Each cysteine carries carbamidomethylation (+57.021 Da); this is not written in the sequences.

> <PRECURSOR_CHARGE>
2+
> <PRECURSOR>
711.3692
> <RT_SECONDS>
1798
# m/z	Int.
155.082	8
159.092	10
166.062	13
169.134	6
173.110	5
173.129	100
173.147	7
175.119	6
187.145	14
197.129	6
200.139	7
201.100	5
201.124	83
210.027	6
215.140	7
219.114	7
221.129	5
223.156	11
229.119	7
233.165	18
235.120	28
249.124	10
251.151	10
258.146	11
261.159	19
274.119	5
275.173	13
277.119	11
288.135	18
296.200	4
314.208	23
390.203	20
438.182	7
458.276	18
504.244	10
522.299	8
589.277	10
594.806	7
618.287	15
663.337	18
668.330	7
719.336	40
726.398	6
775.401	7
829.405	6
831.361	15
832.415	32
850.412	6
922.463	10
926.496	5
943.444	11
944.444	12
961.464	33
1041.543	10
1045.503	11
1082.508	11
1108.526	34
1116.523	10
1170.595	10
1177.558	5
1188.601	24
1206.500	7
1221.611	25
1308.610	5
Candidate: TVLFEITNNDQK (prob. 0.99)
Modifications: none
Theoretical neutral mass: 1420.7198 Da
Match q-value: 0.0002
Measured neutral mass: 1420.724 Da
Order not fixed by the main ion series: T1-V2, Q11-K12
Peak annotations:
mz,ion
275.173,y2 +QK
390.203,y3 +D
504.244,y4 +N
618.287,y5 +N
719.336,y6 +T
832.415,y7 +I
961.464,y8 +E
1108.526,y9 +F
1221.611,y10 +L
201.124,b2 +TV
314.208,b3 +L
258.146,y2-NH3
943.444,y8-H2O
944.444,y8-NH3
296.200,b3-H2O
173.129,a2
187.145,internal IT-CO
197.129,internal IT-H2O
215.140,internal IT
233.165,internal LF-CO
249.124,internal FE-CO
261.159,internal LF
277.119,internal FE

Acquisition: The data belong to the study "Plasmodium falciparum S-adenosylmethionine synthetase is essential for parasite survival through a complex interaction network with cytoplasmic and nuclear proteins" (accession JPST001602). The sample: organism: Plasmodium falciparum; strain: NF54; extract: streptavidin pull-down of biotinylated proteins; method: nanoLC-MS/MS Orbitrap Exploris 480 DDA positive mode. The proteins underwent trypsin digestion. Fragmentation used: HCD.